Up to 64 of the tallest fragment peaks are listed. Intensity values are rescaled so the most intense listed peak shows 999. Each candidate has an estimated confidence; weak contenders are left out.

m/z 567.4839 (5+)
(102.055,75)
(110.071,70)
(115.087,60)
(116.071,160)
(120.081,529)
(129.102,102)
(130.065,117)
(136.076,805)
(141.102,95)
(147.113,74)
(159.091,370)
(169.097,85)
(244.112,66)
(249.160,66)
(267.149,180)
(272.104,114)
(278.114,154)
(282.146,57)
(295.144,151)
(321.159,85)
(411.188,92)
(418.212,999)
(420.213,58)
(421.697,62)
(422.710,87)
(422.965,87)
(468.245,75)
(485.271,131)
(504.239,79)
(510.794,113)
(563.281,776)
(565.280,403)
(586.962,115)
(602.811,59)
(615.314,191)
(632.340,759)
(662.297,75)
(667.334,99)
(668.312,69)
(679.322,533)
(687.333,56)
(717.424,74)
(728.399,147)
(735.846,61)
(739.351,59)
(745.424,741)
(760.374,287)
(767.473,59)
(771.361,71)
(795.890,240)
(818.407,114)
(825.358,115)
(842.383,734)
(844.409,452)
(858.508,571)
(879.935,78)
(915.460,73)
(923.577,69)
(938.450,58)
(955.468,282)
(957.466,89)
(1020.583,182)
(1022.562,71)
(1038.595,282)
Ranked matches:
- FFLPPSEWAAPAWELRGDEAHHAAK (fairly high)
Modifications: none; Calculated monoisotopic mass: 2832.3772 Da; Error: +2.1 ppm; Explained intensity: 27%; Cleavages seen: 10 of 24; Protein: Ribosomal RNA small subunit methyltransferase E (Amuc_1461, B2UL10); Residues: 4-28; Organism: Akkermansia muciniphila; Neutral mass: 2832.383 Da; Order not fixed by the main ion series: L3-E7, L15-A24
Assignments:
147.113	y1
602.811	y11²⁺
667.334	y12²⁺
760.374	y13²⁺
795.890	y14²⁺
563.281	y15³⁺
879.935	y16²⁺
586.962	y16³⁺
915.460	y17²⁺
295.144	b2
818.407	b7
129.102	y1-H2O
267.149	a2
282.146	int. PPS
411.188	int. PPSE
102.055	immonium E
110.071	immonium H
120.081	immonium F
159.091	immonium W

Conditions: The sample was taken from Akkermansia muciniphila ATCC BAA-835. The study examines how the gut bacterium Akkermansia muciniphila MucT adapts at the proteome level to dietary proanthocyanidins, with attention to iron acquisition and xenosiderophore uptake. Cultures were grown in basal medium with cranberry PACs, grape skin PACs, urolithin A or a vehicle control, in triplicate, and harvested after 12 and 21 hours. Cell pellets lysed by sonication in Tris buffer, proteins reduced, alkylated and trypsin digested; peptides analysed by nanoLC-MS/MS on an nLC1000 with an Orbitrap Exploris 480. Sample conditions: strain: MucT (ATCC BAA-835); material: cells; medium: basal medium; treatment: vehicle control; time: 12 h. Proteins were digested with trypsin. Recorded with HCD fragmentation (instrument: Orbitrap Exploris 480).